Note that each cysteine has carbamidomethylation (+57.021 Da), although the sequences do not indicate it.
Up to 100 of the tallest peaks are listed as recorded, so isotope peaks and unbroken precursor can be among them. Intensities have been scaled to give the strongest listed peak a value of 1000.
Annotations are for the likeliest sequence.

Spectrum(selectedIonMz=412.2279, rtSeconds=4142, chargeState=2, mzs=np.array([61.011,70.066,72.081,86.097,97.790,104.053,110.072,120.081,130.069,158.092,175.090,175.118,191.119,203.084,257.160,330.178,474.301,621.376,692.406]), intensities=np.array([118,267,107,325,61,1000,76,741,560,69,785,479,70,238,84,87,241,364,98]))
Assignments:
175.118 → y1 +R
474.301 → y4 +SLV
692.406 → y6 +AF
203.084 → b2 +MA
158.092 → y1-NH3
257.160 → y2-NH3
175.090 → a2
72.081 → imm V
86.097 → imm L/I
104.053 → imm M
120.081 → imm F
Peptide call: MAFSLVR (prob. 99%)
PTMs: none
Theoretical neutral mass: 822.4422 Da
Mass error: -1.1 ppm
Matched intensity: 72%
Residues the ladder does not order: S4-V6

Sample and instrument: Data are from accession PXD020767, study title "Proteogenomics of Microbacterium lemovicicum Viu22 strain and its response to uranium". The sample was obtained from Microbacterium sp. LEw-1055. Proteins separated by SDS-PAGE, bands sliced and digested with trypsin; peptides analysed by nanoLC-MS/MS on a Q Exactive HF with a 180-min gradient. Sample details: strain: Viu22. Peptides were produced with trypsin as the protease. For these measurements the instrument was Q Exactive HF.